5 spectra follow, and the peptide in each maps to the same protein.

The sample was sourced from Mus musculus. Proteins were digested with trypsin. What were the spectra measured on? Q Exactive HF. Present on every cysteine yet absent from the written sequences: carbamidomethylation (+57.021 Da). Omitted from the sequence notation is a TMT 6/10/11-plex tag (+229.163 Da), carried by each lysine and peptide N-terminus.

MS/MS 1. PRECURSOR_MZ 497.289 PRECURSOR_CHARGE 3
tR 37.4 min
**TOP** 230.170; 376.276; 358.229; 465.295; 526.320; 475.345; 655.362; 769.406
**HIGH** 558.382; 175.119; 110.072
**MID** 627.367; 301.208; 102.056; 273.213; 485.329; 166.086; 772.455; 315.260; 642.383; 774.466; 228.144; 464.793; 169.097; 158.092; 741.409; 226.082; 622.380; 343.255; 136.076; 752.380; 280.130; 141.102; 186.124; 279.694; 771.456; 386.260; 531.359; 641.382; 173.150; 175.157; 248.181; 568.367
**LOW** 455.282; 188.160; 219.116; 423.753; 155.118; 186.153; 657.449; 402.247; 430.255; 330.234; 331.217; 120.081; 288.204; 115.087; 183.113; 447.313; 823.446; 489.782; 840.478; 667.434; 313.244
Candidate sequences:
- AGPAENVM[+15.9949]VK (confidence 0.99)
Assigned peaks: 102.056 (immonium E); 141.102 (internal-PA-CO); 169.097 (internal-PA); 230.170 (cleaved tag); 273.213 (a1); 301.208 (b1); 330.234 (a2); 358.229 (b2); 376.276 (y1); 455.282 (b3); 475.345 (y2); 526.320 (b4); 558.382 (y3-CH4SO); 622.380 (y3); 627.367 (a5); 655.362 (b5); 657.449 (y4-CH4SO); 741.409 (a6); 752.380 (b6-NH3); 769.406 (b6)

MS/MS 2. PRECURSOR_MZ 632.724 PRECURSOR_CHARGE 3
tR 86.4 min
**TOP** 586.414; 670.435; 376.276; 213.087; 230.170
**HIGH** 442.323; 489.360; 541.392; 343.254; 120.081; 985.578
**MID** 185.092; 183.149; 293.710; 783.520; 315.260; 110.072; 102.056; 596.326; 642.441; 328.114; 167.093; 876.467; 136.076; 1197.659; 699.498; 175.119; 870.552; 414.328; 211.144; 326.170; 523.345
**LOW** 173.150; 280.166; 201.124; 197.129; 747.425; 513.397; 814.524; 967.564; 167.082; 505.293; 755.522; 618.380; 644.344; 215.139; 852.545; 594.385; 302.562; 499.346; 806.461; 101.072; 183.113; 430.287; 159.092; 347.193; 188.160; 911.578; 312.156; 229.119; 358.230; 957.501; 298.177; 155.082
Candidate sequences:
- LVVEISDPDLPLK (confidence 0.99)
Assigned peaks: 102.056 (immonium E); 183.113 (internal-IS-H2O); 183.149 (internal-LP-CO); 185.092 (internal-DP-CO); 201.124 (internal-IS); 211.144 (internal-LP); 213.087 (internal-DP); 229.119 (internal-VE); 230.170 (cleaved tag); 293.710 (y3^2+); 315.260 (a1); 326.170 (internal-PDL); 328.114 (internal-DPD); 343.254 (b1); 376.276 (y1); 414.328 (a2); 442.323 (b2); 489.360 (y2); 505.293 (y7-NH3^2+); 513.397 (a3); 541.392 (b3); 586.414 (y3); 642.441 (a4); 670.435 (b4); 699.498 (y4); 755.522 (a5); 783.520 (b5); 814.524 (y5); 852.545 (b6-H2O); 870.552 (b6); 911.578 (y6); 967.564 (b7-H2O); 985.578 (b7); 1197.659 (b9)

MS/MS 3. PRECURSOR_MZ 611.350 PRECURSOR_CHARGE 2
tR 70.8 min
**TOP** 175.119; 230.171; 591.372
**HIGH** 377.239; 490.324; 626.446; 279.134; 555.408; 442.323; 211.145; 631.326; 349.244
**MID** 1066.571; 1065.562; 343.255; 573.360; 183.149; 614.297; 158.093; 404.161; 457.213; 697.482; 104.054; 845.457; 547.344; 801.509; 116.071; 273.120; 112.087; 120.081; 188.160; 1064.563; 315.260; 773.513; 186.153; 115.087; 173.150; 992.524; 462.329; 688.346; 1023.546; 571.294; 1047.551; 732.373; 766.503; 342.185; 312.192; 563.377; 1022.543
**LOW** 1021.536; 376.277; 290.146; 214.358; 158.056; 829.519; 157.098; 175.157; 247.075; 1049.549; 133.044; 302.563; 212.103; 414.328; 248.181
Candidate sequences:
- FLTPLMDR (confidence 0.99)
Assigned peaks: 104.054 (immonium M); 112.087 (immonium R-NH3); 120.081 (immonium F); 158.093 (y1-NH3); 175.119 (y1); 183.149 (internal-PL-CO); 211.145 (internal-PL); 230.171 (cleaved tag); 247.075 (internal-MD); 273.120 (y2-NH3); 290.146 (y2); 312.192 (internal-LTP); 342.185 (internal-PLM); 349.244 (a1); 377.239 (b1); 404.161 (y3-NH3); 457.213 (internal-PLMD); 462.329 (a2); 490.324 (b2); 563.377 (a3); 573.360 (b3-H2O); 591.372 (b3); 614.297 (y5-NH3); 631.326 (y5); 732.373 (y6); 773.513 (a5); 801.509 (b5); 845.457 (y7)

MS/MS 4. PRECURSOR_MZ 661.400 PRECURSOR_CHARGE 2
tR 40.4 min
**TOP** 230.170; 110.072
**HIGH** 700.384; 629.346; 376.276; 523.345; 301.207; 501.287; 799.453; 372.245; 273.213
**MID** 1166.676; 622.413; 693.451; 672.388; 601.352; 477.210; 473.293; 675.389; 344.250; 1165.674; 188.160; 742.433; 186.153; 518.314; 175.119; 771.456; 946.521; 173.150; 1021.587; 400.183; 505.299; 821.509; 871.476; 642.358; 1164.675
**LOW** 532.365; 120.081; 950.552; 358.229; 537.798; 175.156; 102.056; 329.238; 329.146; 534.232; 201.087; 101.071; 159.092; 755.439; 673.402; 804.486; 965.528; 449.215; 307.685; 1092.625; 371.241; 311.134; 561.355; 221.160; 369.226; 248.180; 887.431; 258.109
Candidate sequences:
- AAEQAVFK (confidence 0.99)
Assigned peaks: 101.071 (immonium Q); 102.056 (immonium E); 120.081 (immonium F); 201.087 (internal-AE); 230.170 (cleaved tag); 258.109 (internal-EQ); 273.213 (a1); 301.207 (b1); 311.134 (internal-AEQ-H2O); 329.146 (internal-AEQ); 344.250 (a2); 372.245 (b2); 376.276 (y1); 400.183 (internal-AEQA); 473.293 (a3); 501.287 (b3); 523.345 (y2); 601.352 (a4); 622.413 (y3); 629.346 (b4); 672.388 (a5); 693.451 (y4); 700.384 (b5); 771.456 (a6); 799.453 (b6); 804.486 (y5-NH3); 821.509 (y5); 946.521 (b7); 950.552 (y6); 1021.587 (y7)

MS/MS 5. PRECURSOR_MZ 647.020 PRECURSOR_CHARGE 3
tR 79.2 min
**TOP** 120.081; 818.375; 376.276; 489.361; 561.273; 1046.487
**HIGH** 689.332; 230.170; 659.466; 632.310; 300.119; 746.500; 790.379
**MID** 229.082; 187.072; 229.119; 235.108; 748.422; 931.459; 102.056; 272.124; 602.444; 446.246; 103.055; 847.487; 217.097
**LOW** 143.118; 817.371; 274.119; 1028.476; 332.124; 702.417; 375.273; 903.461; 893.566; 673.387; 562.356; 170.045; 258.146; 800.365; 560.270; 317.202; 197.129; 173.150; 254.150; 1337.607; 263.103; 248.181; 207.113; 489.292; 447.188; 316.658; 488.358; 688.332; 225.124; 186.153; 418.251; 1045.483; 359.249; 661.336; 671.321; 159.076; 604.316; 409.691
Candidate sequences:
- SEDAGELDFSGLLK (confidence 0.99)
Assigned peaks: 102.056 (immonium E); 120.081 (immonium F); 159.076 (internal-DA-CO); 187.072 (internal-DA); 207.113 (internal-FS-CO); 217.097 (internal-FS-H2O); 229.119 (internal-LD); 230.170 (cleaved tag); 235.108 (internal-FS); 258.146 (internal-SGL); 263.103 (internal-DF); 317.202 (b1); 359.249 (y1-NH3); 376.276 (y1); 418.251 (a2); 446.246 (b2); 489.361 (y2); 561.273 (b3); 602.444 (y3); 604.316 (a4); 632.310 (b4); 659.466 (y4); 661.336 (a5); 671.321 (b5-H2O); 689.332 (b5); 746.500 (y5); 790.379 (a6); 800.365 (b6-H2O); 818.375 (b6); 893.566 (y6); 903.461 (a7); 931.459 (b7); 1028.476 (b8-H2O); 1046.487 (b8); 1337.607 (b11)

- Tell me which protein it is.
  Myosin-binding protein C, fast-type (Mybpc2, Q5XKE0).

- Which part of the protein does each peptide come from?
  SEDAGELDFSGLLK (172-185), LVVEISDPDLPLK (271-283), AAEQAVFK (447-454), AGPAENVMVK (928-937), FLTPLMDR (1045-1052).

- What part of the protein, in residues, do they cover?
  Of 1136 residues, they cover 53 (5%).